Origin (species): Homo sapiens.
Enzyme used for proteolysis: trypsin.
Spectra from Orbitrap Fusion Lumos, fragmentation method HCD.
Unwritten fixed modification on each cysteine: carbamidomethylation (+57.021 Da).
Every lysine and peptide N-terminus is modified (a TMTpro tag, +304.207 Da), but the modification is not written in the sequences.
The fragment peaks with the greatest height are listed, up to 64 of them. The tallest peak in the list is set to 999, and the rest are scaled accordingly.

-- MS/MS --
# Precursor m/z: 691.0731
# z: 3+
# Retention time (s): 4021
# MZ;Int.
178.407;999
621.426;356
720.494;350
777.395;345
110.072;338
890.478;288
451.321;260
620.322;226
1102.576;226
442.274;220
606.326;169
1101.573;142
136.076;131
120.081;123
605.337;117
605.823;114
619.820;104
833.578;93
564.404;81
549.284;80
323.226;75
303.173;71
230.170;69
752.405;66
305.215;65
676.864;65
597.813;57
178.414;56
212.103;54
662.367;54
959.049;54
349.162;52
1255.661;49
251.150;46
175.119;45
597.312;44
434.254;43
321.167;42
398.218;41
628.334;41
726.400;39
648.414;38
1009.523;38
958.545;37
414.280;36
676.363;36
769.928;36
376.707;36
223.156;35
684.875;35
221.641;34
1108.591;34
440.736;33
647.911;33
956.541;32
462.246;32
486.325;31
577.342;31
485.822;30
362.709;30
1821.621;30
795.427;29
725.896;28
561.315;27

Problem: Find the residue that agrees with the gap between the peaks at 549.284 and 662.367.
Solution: Taking the difference yields 113.083, in agreement with leucine or isoleucine (L/I), residue mass 113.084.

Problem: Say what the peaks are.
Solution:
ion	m/z
imm H	110.07
int(PN)	212.10
int(HL-28)	223.16
int(HL)	251.15
whole tag	305.22
int(PNH)	349.16
b1	434.25
y1	451.32
int(LPNH)	462.25
y6(2+)	485.82
y6(2+) isotope	486.33
b2	549.28
int(PNHLV)	561.32
y2	564.40
b8(2+)	619.82
y3	621.43
y9(2+)	647.91
y9(2+) isotope	648.41
b3	662.37
b9(2+)	676.36
y4	720.49
b10(2+)	725.90
b10(2+) isotope	726.40
b4	777.40
y5	833.58
b5	890.48
b7	1101.57

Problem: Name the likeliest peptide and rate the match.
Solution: EDLDLPNHLVGLK 99%

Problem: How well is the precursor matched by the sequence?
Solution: The calculated value is m/z 691.0730, and the resulting error is +0.2 ppm.

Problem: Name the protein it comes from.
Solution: DNA polymerase epsilon catalytic subunit A (POLE, Q07864), residues 137 to 149.

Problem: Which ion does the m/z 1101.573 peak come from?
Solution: The signal at m/z 1101.573 corresponds to b7, namely the first 7 residues (EDLDLPN), charge 1+.